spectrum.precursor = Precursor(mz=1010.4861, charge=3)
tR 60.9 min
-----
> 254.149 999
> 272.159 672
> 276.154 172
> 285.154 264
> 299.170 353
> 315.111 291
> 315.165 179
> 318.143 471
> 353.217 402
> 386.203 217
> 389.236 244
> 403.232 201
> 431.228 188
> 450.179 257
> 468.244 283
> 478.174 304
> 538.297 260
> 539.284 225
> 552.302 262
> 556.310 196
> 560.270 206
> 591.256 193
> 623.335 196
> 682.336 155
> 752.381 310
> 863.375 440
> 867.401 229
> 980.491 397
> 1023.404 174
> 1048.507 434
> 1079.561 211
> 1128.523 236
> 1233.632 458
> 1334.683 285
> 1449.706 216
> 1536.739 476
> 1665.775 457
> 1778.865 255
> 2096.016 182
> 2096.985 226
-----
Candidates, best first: not identified
Observed mass: 3028.436 Da

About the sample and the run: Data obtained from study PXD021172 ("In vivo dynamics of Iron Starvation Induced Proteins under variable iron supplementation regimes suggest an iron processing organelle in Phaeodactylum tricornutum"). The sample material stems from Phaeodactylum tricornutum. Recorded for this sample: material: cells. Protein cleavage by trypsin. The instrument was Q Exactive Plus.